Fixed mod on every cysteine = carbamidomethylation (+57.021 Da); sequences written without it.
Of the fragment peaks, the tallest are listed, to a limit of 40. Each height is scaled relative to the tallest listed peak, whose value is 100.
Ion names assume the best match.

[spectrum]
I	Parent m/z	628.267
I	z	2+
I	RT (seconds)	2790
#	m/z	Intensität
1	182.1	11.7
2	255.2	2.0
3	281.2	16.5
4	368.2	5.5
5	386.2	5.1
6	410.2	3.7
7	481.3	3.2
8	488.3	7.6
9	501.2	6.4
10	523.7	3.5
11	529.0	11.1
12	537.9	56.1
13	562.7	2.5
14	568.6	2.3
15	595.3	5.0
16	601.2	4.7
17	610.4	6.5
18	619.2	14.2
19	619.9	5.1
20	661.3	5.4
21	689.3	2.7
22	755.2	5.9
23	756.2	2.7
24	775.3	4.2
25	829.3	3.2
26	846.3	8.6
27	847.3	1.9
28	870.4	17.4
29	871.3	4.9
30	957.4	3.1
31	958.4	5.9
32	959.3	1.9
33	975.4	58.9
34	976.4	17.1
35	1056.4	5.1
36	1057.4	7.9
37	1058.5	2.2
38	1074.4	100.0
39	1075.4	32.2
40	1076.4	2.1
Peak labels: b10 (1074.4), b9 (975.4), b10+i (1075.4), y7 (870.4), b9+i (976.4), y2 (281.2), parent-H2O^2 (619.2), y1 (182.1), b8 (846.3), b10-NH3 (1057.4), b5 (501.2), b9-NH3 (958.4), y6 (755.2), b4-H2O (368.2), b6 (661.3), b10-H2O (1056.4), b4 (386.2), y5 (595.3), y7+i (871.3), b7 (775.3), y3 (410.2), b8-NH3 (829.3), y4 (481.3), b9-H2O (957.4), y6+i (756.2), b10-NH3+i (1058.5), b3-H2O (255.2), b8+i (847.3), b9-NH3+i (959.3)
Peptide call: GQSLDCNAEVY, near certain
Modifications: only the fixed ones; Chemical formula: C51H78N14O21S; Theoretical neutral mass: 1254.5187 Da; Intensity explained: 78%; Backbone bonds with an ion: 7 of 10; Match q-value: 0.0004; Protein: Kininogen-1 (KNG1, P01042); Location: 346-356; Order not fixed by the main ion series: G1-L4

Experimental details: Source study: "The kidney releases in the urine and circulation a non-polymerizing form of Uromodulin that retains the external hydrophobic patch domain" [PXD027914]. Species: Homo sapiens. Sample conditions: method: Orbitrap Fusion Lumos, chymotrypsin digest, CID. The proteins had been digested by chymotrypsin. Spectra were acquired by CID fragmentation. Fragment masses are of low resolution, good to about 0.5 m/z.